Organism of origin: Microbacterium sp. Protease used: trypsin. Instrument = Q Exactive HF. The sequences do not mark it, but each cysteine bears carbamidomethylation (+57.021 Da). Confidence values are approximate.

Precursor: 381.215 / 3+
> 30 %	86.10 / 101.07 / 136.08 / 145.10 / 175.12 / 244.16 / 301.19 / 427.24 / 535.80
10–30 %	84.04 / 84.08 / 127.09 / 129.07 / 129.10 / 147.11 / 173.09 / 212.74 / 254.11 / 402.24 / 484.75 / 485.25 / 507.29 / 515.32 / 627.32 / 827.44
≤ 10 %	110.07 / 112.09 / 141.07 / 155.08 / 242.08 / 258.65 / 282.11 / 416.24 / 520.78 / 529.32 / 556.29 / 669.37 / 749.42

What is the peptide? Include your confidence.
AGDRVQLTGPK - 0.99

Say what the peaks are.
147.11 -> y1, 244.16 -> y2, 301.19 -> y3, 402.24 -> y4, 515.32 -> y5, 507.29 -> y9^2, 535.80 -> y10^2, 129.07 -> b2, 627.32 -> b6, 129.10 -> y1-H2O, 101.07 -> a2, 127.09 -> int(GP-CO), 155.08 -> int(GP), 84.04 -> imm. Q-NH3, 84.08 -> imm. K-NH3, 86.10 -> imm. L/I, 112.09 -> imm. R-NH3

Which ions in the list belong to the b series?
b2 and b6.

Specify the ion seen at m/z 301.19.
The m/z 301.19 peak is y3, meaning the last 3 residues (GPK), charge 1+.

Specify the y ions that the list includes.
y1, y2, y3, y4, y5, y9 and y10.